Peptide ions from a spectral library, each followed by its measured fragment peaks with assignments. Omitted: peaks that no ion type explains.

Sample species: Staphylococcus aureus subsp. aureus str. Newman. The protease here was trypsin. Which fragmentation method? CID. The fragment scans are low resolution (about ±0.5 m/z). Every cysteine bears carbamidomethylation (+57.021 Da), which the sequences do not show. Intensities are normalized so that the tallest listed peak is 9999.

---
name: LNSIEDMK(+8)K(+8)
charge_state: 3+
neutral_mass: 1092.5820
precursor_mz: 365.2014
mz_array: [228.1, 269.1, 390.3, 433.6, 482.0, 490.7, 537.3, 666.5]
intensity_array: [1378, 613, 561, 9999, 8080, 8432, 333, 555]
assignment: ["b2", "y4 2+", "y6 2+", "y7 2+", "y8-H2O 2+", "y8 2+", "y4", "y5"]
Confidence: confident, 99%

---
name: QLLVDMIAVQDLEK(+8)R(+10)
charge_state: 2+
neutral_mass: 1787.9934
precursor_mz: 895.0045
mz_array: [321.3, 551.5, 552.4, 563.4, 610.8, 668.5, 678.5, 682.4, 683.4, 717.8, 774.4, 796.5, 806.6, 867.6, 885.9, 905.6, 966.6, 976.7, 1089.8, 1202.8, 1203.7, 1220.8, 1335.8, 1434.9, 1548.1]
intensity_array: [1334, 1390, 2164, 2425, 2649, 1293, 2110, 1103, 1670, 1717, 3999, 2325, 5048, 2435, 9066, 4072, 1348, 9999, 3310, 1929, 2756, 4528, 4885, 2080, 992]
assignment: ["y2", "b5-H2O", "b5-NH3", "y4", "y10 2+", "y11 2+", "y5", "b6-H2O", "b6-NH3", "y12 2+", "y13 2+", "b7-NH3", "y6", "b8-NH3", "parent-H2O 2+", "y7", "b9-NH3", "y8", "y9", "y10-H2O", "y10-NH3", "y10", "y11", "y12", "y13"]
Confidence: confident, 99%

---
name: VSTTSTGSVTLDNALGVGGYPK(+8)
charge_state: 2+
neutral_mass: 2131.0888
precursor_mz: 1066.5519
mz_array: [529.4, 530.4, 685.4, 686.5, 798.6, 799.6, 869.6, 964.7, 983.6, 1016.7, 1034.8, 1036.0, 1098.7, 1099.7, 1211.8, 1212.8, 1312.7, 1313.7, 1412.0, 1412.9, 1498.9, 1556.0, 1586.9, 1604.0]
intensity_array: [4096, 1286, 5576, 1249, 1765, 1177, 1266, 1302, 2364, 1116, 2181, 1819, 5937, 2851, 3889, 2341, 9999, 6425, 3413, 1980, 1404, 2649, 1688, 1175]
assignment: ["y5", "y5 isotope", "y7", "y7 isotope", "y8", "y8 isotope", "y9", "y20-H2O 2+", "y10", "b11-H2O", "b11", "b11 isotope", "y11", "y11 isotope", "y12", "y12 isotope", "y13", "y13 isotope", "y14", "y14 isotope", "y15", "y16", "b17-NH3", "b17"]
Confidence: confident, 99%